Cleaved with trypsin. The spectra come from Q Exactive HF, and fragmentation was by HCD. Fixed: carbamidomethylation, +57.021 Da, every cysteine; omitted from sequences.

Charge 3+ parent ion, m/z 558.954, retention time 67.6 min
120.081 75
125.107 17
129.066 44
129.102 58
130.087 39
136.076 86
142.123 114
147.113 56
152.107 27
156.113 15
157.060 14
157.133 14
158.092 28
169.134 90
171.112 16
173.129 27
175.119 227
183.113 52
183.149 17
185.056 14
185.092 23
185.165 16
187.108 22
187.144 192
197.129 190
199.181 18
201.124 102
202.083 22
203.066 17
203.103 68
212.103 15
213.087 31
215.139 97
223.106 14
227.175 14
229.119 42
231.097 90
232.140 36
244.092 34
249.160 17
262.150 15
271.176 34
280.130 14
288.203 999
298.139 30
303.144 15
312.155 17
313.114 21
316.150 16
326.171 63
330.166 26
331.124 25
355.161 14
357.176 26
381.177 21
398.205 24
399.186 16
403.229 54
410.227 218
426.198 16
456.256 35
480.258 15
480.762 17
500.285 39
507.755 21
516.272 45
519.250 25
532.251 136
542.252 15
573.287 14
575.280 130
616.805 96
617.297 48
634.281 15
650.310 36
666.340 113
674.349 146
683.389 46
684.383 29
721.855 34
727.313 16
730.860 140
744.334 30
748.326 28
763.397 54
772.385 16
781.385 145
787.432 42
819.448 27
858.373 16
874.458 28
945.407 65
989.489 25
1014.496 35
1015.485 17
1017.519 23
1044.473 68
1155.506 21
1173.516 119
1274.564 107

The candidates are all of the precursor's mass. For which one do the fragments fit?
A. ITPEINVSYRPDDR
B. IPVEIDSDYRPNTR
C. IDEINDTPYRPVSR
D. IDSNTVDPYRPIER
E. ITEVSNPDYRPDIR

Answer: E
Ion types: b and y; matched: 5 for A, 2 for B, 4 for C, 4 for D and 13 for E.

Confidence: 99%
Fragment assignments:
136.076  imm Y
158.092  y1-17
175.119  y1
185.092  PD-28 internal
187.108  VS internal
187.144  a2
197.129  b2-18
201.124  EV-28 internal
202.083  SN internal
203.103  TE-28 internal
212.103  NP internal
213.087  PD internal
215.139  b2
229.119  EV internal
231.097  TE internal
271.176  y2-17
288.203  y2
298.139  EVS-18 internal
312.155  TEV-18 internal
316.150  EVS internal
326.171  b3-18
330.166  TEV internal
398.205  VSNP internal
403.229  y3
410.227  y6^2
500.285  y4
507.755  y8-17^2
516.272  y8^2
532.251  PDYR internal
573.287  y9^2
616.805  y10^2
666.340  y11^2
721.855  y12-18^2
730.860  y12^2
744.334  PDYRPD internal
772.385  y13-18^2
781.385  y13^2
819.448  y6
1014.496  y8-17